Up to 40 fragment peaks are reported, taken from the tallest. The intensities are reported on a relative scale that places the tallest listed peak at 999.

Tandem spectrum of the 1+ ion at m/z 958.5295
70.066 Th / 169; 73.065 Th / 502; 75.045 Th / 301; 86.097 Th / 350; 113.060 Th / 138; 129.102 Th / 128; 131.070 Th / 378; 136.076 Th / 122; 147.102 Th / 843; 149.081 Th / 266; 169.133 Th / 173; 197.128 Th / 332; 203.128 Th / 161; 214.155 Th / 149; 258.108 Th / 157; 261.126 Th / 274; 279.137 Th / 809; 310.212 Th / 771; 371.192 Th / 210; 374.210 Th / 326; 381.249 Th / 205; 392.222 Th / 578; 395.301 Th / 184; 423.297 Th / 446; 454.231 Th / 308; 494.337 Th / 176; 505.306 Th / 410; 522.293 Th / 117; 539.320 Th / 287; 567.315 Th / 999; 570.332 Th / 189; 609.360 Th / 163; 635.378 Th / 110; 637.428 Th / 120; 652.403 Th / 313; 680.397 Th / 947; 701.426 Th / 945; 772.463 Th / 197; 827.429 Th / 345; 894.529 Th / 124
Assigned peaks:
  279.137 y2
  392.222 y3
  505.306 y4
  701.426 y6
  772.463 y7
  258.108 b3
  454.231 b5
  567.315 b6
  680.397 b7
  827.429 b8
  261.126 y2-H2O
  374.210 y3-H2O
  637.428 y6-CH4SO
  539.320 a6
  652.403 a7
  894.529 p-CH4SO
  169.133 internal-PV-CO
  197.128 internal-PV
  310.212 internal-PVL
  381.249 internal-APVL
  423.297 internal-PVLI
  570.332 internal-PVLIM(+15.99)
  70.066 immonium P
  86.097 immonium L/I
Candidates, best first:
- GEAPVLIM(+15.99)I (99%)
Modifications: oxidation on M8
Share of listed intensity explained: 71%
Cleavages seen: 6 of 8
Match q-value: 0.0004

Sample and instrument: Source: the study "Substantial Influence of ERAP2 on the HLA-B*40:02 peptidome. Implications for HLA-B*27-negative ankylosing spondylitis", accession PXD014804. organism=Homo sapiens. Sample details: strain: HMy2.C1R transfected with HLA-B*40:02; material: B lymphoblastoid cells; extract: HLA class I-bound peptides (W6/32 immunoaffinity, acid elution). These are peptides measured without any protease digest. Instrument used: Q Exactive. Fragmentation used: HCD.